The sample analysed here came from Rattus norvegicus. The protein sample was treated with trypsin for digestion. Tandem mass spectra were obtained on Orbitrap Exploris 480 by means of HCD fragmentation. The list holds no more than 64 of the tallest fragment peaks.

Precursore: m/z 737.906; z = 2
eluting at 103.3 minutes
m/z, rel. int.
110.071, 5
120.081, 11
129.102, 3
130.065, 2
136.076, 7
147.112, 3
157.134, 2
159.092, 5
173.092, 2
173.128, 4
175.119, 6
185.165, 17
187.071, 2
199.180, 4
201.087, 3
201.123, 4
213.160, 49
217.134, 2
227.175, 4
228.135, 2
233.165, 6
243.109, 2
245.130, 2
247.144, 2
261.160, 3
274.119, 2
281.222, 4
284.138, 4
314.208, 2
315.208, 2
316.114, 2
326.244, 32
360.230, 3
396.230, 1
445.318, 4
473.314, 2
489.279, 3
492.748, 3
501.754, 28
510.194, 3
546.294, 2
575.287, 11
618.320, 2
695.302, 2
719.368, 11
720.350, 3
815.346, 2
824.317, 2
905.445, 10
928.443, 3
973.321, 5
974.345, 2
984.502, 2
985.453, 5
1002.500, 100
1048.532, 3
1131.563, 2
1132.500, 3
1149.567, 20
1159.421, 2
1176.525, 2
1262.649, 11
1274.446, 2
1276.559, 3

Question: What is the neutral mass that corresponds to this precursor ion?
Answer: By the relation M = (m/z − 1.00728) × 2, M is 1473.797 Da.

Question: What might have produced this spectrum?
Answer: VLLFPWTEQSVR (99%)

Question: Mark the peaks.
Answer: 1002.500 -> y8 | 213.160 -> b2 | 326.244 -> b3 | 501.754 -> y8^2 | 1149.567 -> y9 | 185.165 -> a2 | 1262.649 -> y10 | 120.081 -> imm. F | 575.287 -> y9^2 | 719.368 -> y6 | 905.445 -> y7 | 175.119 -> y1 | 233.165 -> internal LF-CO | 159.092 -> imm. W | 199.180 -> internal LL-CO | 445.318 -> a4 | 227.175 -> internal LL | 284.138 -> internal PW | 261.160 -> internal LF | 492.748 -> y8-H2O^2 | 489.279 -> y4 | 473.314 -> b4 | 618.320 -> y5 | 245.130 -> internal FP | 217.134 -> internal FP-CO | 1131.563 -> y9-H2O